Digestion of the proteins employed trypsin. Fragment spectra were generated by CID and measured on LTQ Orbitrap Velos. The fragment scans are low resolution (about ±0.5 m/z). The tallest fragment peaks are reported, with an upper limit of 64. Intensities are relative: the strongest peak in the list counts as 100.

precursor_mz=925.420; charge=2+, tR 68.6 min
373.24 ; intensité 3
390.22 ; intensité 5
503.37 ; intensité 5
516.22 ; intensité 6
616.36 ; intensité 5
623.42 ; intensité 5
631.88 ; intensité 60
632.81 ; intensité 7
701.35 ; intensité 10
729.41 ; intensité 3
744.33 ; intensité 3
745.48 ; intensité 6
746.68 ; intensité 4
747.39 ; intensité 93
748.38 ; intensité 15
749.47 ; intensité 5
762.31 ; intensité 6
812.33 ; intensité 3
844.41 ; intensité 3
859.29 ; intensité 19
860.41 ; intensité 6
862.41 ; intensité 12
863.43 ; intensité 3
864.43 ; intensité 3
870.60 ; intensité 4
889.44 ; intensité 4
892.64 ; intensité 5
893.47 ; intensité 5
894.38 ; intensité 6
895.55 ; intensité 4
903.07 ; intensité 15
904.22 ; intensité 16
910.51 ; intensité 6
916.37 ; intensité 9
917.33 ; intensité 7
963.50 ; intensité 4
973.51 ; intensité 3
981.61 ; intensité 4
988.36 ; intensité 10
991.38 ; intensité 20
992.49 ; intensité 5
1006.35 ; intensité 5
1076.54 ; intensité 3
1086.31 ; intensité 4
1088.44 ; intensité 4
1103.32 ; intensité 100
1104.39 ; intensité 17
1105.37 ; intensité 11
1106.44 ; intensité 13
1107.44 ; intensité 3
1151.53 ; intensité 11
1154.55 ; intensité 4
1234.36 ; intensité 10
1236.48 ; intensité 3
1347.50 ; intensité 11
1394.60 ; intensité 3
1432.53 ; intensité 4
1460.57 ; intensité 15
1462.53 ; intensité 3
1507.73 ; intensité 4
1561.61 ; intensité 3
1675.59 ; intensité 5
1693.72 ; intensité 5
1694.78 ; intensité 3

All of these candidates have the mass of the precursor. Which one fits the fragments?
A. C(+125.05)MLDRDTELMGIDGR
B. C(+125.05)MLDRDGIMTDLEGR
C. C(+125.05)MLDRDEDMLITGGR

C: C(+125.05)MLDRDEDMLITGGR.

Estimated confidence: 99%
Peak annotations: {"390.22": "y4", "503.37": "y5", "616.36": "y6", "747.39": "y7", "862.41": "y8", "991.38": "y9", "1106.44": "y10", "631.88": "y11++", "744.33": "b5", "859.29": "b6", "988.36": "b7", "1103.32": "b8", "1234.36": "b9", "1347.50": "b10", "1460.57": "b11", "1561.61": "b12", "1675.59": "b14", "729.41": "y7-H2O", "844.41": "y8-H2O", "973.51": "y9-H2O", "1088.44": "y10-H2O", "1086.31": "b8-NH3", "1432.53": "a11", "916.37": "precursor-H2O++", "748.38": "y7 M+1", "860.41": "b6 M+1", "863.43": "y8 M+1", "992.49": "y9 M+1", "1104.39": "b8 M+1", "1107.44": "y10 M+1"}